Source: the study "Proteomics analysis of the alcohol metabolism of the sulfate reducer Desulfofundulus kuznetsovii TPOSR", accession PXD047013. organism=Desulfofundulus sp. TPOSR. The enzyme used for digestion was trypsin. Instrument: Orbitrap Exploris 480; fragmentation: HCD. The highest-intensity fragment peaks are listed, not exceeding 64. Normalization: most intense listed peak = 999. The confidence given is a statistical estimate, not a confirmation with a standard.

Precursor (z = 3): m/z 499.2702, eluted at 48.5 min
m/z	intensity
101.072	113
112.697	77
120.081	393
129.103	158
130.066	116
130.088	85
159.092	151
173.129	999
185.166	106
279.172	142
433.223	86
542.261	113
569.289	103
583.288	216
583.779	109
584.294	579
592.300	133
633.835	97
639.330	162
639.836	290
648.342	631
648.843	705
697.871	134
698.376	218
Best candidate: TVIVMELINNIAK with a calcium ion in place of two protons (+37.947 Da); the site is not settled
Estimated confidence: very low
Precursor neutral mass: 1494.789 Da
Annotated peaks: 173.129 (a2) | 648.843 (y11^2 isotope) | 648.342 (y11^2) | 639.836 (y11-NH3^2) | 698.376 (y12^2 isotope) | 583.288 (y10-NH3^2) | 639.330 (y11-H2O^2) | 129.103 (y1-H2O) | 697.871 (y12^2) | 542.261 (y9^2) | 130.088 (y1-NH3)